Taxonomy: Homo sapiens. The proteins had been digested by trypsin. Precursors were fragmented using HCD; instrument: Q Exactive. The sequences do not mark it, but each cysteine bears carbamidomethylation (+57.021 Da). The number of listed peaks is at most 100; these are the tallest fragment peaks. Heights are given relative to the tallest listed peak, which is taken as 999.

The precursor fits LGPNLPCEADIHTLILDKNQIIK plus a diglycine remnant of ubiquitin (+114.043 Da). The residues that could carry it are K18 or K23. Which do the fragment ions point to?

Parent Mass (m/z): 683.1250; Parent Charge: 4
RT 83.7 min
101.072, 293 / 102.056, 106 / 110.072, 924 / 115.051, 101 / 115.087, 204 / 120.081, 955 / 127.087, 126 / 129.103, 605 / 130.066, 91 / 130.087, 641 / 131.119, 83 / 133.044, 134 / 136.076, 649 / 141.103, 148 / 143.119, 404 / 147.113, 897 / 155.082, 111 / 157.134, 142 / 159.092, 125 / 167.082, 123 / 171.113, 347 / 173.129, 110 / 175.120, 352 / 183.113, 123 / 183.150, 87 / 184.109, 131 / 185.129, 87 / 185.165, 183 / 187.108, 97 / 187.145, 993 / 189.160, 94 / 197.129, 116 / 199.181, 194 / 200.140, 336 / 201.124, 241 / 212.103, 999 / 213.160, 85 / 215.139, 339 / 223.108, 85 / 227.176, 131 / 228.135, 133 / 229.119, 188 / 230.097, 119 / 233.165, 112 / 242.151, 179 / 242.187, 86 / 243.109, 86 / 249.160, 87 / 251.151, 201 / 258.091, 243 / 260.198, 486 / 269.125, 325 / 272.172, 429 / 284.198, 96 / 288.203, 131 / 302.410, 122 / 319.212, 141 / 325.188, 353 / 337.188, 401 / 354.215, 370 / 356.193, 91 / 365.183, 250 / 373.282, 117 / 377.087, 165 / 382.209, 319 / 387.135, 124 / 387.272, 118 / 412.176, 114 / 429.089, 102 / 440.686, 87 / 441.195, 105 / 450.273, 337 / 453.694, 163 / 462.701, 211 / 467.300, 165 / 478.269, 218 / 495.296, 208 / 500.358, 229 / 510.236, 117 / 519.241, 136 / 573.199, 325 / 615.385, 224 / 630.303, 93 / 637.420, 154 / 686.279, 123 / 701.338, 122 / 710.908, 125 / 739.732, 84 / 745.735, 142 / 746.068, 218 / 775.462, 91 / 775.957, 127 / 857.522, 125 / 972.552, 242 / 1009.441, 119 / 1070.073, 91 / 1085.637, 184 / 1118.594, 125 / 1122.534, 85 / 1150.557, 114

The site is K18, that is, LGPNLPCEADIHTLILDK(+114.04)NQIIK. On the basis of y1 at 147.113, y3 2+ at 187.145 and y2 at 260.198, the site that fits is K18, not K23.

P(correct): 0.99
Peak annotations:
147.113 → y1 +K
260.198 → y2 +I
373.282 → y3 +I
187.145 → y3 2+
615.385 → y5 +NQ
857.522 → y6 +K(+114.04)
972.552 → y7 +D
1085.637 → y8 +L
775.462 → y12 2+
745.735 → y18 3+
171.113 → b2 +LG
382.209 → b4 +PN
495.296 → b5 +L
129.103 → y1-H2O
130.087 → y1-NH3
242.187 → y2-H2O
365.183 → b4-NH3
478.269 → b5-NH3
143.119 → a2
354.215 → a4
467.300 → a5
269.125 → internal-GPN
325.188 → internal-PNL
356.193 → internal-NQI
387.135 → internal-PCE
573.199 → internal-PCEAD
686.279 → internal-PCEADI
101.072 → Q immonium
102.056 → E immonium
110.072 → H immonium
133.044 → C(cam) immonium
746.068 → y18 3+ isotope
775.957 → y12 2+ isotope